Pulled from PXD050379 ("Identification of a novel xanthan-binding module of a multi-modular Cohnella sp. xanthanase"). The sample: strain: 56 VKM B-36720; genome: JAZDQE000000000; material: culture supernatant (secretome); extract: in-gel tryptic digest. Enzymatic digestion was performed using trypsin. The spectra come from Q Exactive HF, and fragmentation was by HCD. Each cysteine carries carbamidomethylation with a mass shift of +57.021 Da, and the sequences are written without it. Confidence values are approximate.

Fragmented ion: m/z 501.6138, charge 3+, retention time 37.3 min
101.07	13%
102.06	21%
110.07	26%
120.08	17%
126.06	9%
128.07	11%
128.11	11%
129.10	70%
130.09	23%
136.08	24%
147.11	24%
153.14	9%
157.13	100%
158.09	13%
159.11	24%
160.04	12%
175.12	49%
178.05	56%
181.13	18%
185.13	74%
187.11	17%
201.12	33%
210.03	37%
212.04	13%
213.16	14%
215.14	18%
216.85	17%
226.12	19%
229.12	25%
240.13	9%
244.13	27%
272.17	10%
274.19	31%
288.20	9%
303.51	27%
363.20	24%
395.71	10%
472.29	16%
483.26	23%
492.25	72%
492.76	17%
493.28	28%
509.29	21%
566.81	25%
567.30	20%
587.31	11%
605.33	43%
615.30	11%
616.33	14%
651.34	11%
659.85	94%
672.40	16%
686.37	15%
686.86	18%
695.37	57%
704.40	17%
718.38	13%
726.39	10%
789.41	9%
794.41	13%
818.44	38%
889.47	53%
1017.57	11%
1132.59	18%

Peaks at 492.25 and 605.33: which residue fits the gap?
The residue mass of leucine or isoleucine (L/I) is 113.08, which matches the gap of 113.08.

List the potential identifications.
LASVDKANVLETSR
Match confidence: 99%

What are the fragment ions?
175.12 -> y1+, 363.20 -> y3+, 492.25 -> y4+, 605.33 -> y5+, 704.40 -> y6+, 818.44 -> y7+, 889.47 -> y8+, 1017.57 -> y9+, 509.29 -> y9++, 1132.59 -> y10+, 566.81 -> y10++, 616.33 -> y11++, 659.85 -> y12++, 695.37 -> y13++, 185.13 -> b2+, 158.09 -> y1-NH3+, 587.31 -> y5-H2O+, 651.34 -> y12-NH3++, 686.37 -> y13-H2O++, 686.86 -> y13-NH3++, 157.13 -> a2+, 159.11 -> internal SV-CO, 187.11 -> internal SV, 213.16 -> internal VL, 244.13 -> internal DK, 102.06 -> E immonium

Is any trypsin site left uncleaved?
1 skipped, after K6.

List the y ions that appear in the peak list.
y1, y3, y4, y5, y6, y7, y8, y9, y10, y11, y12 and y13.

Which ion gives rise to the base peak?
At m/z 157.13: a2+, corresponding to the first 2 residues (LA), charge 1+, minus CO.